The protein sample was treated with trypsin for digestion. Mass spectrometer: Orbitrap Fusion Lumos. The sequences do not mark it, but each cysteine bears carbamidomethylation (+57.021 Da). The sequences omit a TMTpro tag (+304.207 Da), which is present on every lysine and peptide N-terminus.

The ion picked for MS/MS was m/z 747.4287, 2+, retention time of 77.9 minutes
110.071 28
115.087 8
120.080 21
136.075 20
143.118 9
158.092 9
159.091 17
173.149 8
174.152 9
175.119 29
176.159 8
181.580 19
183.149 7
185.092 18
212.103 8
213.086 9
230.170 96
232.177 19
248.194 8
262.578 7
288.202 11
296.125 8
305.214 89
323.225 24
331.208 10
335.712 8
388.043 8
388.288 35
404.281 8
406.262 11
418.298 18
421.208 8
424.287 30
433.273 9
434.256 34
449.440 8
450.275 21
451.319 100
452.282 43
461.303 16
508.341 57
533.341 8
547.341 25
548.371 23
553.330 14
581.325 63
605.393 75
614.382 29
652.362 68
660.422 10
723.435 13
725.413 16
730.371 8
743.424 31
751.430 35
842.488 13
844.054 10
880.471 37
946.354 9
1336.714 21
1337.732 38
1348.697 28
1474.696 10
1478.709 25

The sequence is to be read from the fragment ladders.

The neutral mass of the precursor (m/z 747.4287, 2+) is 1492.843 Da.

The y-ion series, read from the C-terminus, with a start of 19.018 (water plus a proton):
y1 451.319: +432.301 = K(+304.21)
y2 614.382: +163.063 = Y
y3 743.424: +129.042 = E
y4 842.488: +99.064 = V
MH+ - last y ion: 651.36 = residues not identified by this step

b ladder, read from the N-terminal end, beginning with a proton (1.007):
b1 452.282: +451.275 = F with the terminal +304.21
b2 581.325: +129.043 = E
b3 652.362: +71.037 = A
b4 751.430: +99.068 = V
b5 880.471: +129.041 = E
The gap from the last b ion to the whole peptide (MH+, less water) is 595.37, which corresponds to a gap that could be K(+304.21) + Y

Spectrum assigned to FEAVEYK (calc. 1492.842 Da).

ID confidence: 0.99
Peak identities: imm F = 120.080 | imm Y = 136.075 | tag ion = 305.214 | a1 = 424.287 | y1 = 451.319 | b1 = 452.282 | a2 = 553.330 | b2 = 581.325 | y2 = 614.382 | b3 = 652.362 | a4 = 723.435 | y3-H2O = 725.413 | y3 = 743.424 | b4 = 751.430 | y4 = 842.488 | b5 = 880.471